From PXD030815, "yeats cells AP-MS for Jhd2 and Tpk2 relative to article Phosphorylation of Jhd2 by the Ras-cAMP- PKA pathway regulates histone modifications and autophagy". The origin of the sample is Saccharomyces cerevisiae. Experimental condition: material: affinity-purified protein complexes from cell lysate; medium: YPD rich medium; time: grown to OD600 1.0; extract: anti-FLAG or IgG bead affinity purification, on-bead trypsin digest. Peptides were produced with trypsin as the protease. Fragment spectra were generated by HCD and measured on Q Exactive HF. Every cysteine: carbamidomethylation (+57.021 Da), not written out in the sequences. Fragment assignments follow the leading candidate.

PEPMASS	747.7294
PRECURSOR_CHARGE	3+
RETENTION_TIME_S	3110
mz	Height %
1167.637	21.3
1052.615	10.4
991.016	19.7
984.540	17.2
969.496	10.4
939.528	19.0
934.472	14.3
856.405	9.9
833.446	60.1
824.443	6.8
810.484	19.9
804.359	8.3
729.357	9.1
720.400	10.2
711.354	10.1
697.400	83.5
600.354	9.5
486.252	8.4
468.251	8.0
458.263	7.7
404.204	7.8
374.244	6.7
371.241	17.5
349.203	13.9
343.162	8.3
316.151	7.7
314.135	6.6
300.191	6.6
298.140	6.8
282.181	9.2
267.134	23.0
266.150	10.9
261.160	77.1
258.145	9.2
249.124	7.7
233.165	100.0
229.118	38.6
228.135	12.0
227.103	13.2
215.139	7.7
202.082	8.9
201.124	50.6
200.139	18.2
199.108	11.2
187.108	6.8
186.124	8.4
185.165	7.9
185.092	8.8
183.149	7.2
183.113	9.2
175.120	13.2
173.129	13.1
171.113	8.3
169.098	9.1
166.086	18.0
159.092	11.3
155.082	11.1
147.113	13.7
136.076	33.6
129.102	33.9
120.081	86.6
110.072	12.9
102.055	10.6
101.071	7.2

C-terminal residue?
Residue: arginine (R).

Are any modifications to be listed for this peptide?
Negative.

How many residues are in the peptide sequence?
A total of 20 residues.

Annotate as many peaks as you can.
y1 175.12
y3 371.24
y3^2 186.12
y6 697.40
y6^2 349.20
y7 810.48
y8 939.53
y9 1052.62
y10 1167.64
y13^2 720.40
y15^2 833.45
y17^2 934.47
y18^2 991.02
b2 261.16
b3 374.24
y15-18^2 824.44
a2 233.17
int(PT-28) 171.11
int(LS-28) 173.13
int(LS-18) 183.11
int(PT) 199.11
int(LS) 201.12
int(PE) 227.10
int(DI) 229.12
int(LSD-18) 298.14
int(PES) 314.14
int(LSD) 316.15
immonium Q 101.07
immonium E 102.06
immonium F 120.08

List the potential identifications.
LFLSDPESGKDIELPTQPVR
P(correct): 0.99

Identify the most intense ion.
Assignment for m/z 233.165: a2, i.e. the first 2 residues (LF), charge 1+, minus CO.

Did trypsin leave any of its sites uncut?
1, after K10.